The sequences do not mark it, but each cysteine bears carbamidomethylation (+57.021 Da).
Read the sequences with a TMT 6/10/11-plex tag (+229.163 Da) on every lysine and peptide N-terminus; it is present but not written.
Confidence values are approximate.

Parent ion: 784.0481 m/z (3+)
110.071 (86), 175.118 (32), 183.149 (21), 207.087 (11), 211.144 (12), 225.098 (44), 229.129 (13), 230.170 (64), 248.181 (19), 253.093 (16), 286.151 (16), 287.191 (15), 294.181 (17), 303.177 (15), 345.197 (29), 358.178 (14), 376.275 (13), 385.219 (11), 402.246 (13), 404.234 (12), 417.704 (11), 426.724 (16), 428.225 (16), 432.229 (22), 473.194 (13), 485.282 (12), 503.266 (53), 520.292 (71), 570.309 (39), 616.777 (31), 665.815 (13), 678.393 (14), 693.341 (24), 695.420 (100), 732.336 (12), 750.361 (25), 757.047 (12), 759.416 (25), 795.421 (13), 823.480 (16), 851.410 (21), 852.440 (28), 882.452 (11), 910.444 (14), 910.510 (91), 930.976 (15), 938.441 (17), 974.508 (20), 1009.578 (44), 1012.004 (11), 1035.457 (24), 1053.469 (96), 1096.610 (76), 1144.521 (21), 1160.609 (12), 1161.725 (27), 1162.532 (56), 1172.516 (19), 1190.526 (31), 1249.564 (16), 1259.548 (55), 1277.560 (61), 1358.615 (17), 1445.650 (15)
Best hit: DSAW[+3.9949]GTSDHSVSQPIM[+15.9949]VQR (prob. 0.45); DSAW[+3.9949]GTSDHSVSQP[+15.9949]IMVQR (prob. 0.45)
The doubt is over which residue is modified.
Species: Mus musculus
Fragment matches (best match): 175.118 [y1] | 303.177 [y2] | 402.246 [y3] | 759.416 [y6] | 974.508 [y8] | 1160.609 [y10] | 345.197 [b1] | 432.229 [b2] | 503.266 [b3] | 693.341 [b4] | 750.361 [b5] | 851.410 [b6] | 938.441 [b7] | 1053.469 [b8] | 1190.526 [b9] | 1277.560 [b10] | 732.336 [b12^2] | 286.151 [y2-NH3] | 385.219 [y3-NH3] | 485.282 [y4-CH4SO] | 695.420 [y6-CH4SO] | 823.480 [y7-CH4SO] | 910.510 [y8-CH4SO] | 1009.578 [y9-CH4SO] | 1096.610 [y10-CH4SO] | 1035.457 [b8-H2O] | 1172.516 [b9-H2O] | 1259.548 [b10-H2O] | 1358.615 [b11-H2O] | 1445.650 [b12-H2O] | 404.234 [a2] | 910.444 [a7] | 1162.532 [a9] | 1249.564 [a10] | 183.149 [internal-PI-CO] | 207.087 [internal-HS-H2O] | 211.144 [internal-PI] | 225.098 [internal-HS] | 253.093 [internal-DH] | 358.178 [internal-PIM[+15.9949]] | 110.071 [immonium H] | 230.170 [tag ion]

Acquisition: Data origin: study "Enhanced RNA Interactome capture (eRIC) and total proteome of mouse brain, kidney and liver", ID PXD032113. The sample derives from Mus musculus. Conditions of this sample: strain: C57BL/6J; genotype: wild type. Protease for the digest: trypsin. The measurements were made on Orbitrap Fusion Lumos.